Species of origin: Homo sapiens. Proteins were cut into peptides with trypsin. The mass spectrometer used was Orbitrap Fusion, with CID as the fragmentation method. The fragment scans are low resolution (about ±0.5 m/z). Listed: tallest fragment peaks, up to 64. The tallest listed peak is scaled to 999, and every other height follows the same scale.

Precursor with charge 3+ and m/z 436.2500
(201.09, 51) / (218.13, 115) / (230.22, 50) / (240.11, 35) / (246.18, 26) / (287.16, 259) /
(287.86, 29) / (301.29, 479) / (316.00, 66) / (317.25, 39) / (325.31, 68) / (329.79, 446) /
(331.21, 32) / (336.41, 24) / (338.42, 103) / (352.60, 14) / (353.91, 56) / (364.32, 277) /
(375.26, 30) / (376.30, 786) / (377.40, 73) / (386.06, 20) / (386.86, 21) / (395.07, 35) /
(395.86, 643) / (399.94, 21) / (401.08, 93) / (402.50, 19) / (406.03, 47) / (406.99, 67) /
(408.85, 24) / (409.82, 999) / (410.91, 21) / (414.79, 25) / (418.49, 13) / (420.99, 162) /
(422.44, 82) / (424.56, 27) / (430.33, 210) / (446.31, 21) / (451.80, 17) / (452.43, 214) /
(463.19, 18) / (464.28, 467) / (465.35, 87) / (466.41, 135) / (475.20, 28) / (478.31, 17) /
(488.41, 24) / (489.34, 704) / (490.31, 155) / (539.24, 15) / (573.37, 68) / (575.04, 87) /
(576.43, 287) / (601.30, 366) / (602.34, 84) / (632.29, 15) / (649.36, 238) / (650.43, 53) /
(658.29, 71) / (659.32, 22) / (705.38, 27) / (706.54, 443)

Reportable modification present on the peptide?
Yes. Present: a TMT 6/10/11-plex tag on the N-terminus, carbamidomethylation on C5 and a TMT 6/10/11-plex tag on K7.

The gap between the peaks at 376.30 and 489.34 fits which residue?
Gap of 113.04 observed, consistent with residue mass 113.08 for leucine or isoleucine (L/I).

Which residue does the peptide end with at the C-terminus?
Lysine (K)

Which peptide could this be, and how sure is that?
(tmt)-SFHGC(cam)IK(tmt)
ID confidence: 0.99

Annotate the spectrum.
  376.30 y1
  489.34 y2
  649.36 y3
  706.54 y4
  422.44 y5++
  464.28 b2
  601.30 b3
  301.29 b3++
  658.29 b4
  329.79 b4++
  409.82 b5++
  466.41 b6++
  573.37 a3
  430.33 p-H2O+++
  377.40 y1 isotope
  465.35 b2 isotope
  490.31 y2 isotope
  602.34 b3 isotope
  650.43 y3 isotope
  659.32 b4 isotope

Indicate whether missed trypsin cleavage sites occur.
None were missed.

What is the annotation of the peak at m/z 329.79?
The ion b4++ gives the peak at m/z 329.79; it corresponds to the first 4 residues (SFHG), charge 2+.

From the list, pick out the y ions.
y1, y2, y3, y4 and y5.